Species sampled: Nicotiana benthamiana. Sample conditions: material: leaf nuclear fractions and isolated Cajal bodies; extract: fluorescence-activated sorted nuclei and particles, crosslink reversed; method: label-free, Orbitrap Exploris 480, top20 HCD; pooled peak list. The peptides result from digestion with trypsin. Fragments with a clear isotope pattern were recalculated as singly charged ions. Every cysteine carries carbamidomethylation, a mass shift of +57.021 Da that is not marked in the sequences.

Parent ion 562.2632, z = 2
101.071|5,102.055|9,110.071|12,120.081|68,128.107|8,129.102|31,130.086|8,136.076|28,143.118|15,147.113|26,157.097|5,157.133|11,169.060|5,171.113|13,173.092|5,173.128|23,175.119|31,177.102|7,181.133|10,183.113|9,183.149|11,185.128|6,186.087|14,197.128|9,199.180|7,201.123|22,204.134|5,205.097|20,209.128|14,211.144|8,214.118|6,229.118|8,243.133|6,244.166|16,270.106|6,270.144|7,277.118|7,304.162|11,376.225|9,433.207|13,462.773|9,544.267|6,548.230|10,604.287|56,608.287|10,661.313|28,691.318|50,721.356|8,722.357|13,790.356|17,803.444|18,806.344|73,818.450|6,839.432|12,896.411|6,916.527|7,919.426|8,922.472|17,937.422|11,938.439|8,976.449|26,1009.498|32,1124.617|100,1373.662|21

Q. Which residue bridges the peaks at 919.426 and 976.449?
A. It works out to 57.023, which fits glycine (G) (residue mass 57.021).

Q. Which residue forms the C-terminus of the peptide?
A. Arginine (R).

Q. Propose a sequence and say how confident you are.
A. FGIDSPTACR
Posterior probability: 0.99

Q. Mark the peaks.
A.
175.119	y1+
604.287	y5+
691.318	y6+
806.344	y7+
919.426	y8+
976.449	y9+
205.097	b2+
433.207	b4+
177.102	a2+
270.144	int. PTA
120.081	F immonium